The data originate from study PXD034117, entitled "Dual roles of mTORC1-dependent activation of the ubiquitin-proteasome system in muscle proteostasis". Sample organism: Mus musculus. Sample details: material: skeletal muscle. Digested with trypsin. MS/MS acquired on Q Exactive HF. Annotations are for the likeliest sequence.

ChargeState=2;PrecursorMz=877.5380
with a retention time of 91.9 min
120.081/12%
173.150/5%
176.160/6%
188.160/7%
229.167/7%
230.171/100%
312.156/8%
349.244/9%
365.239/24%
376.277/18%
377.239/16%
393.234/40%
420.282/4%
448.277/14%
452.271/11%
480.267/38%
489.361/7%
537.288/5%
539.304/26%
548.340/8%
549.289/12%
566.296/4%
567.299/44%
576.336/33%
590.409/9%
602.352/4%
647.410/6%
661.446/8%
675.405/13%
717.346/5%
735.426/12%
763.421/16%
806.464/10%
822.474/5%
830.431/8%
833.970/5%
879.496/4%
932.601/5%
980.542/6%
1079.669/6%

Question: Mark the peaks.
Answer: 230.171 [tag ion]; 576.336 [b3]; 376.277 [y1]; 377.239 [b1]; 448.277 [b2]; 675.405 [b4]; 120.081 [immonium F]; 590.409 [y3]; 349.244 [a1]; 661.446 [y4]; 548.340 [a3]; 489.361 [y2]; 980.542 [b7]; 647.410 [a4]; 1079.669 [y8]; 822.474 [b5]; 932.601 [y7]; 420.282 [a2]; 879.496 [b6]

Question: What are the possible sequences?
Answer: (tmt)-FAQVFGTLATLK(tmt)
Estimated confidence: 99%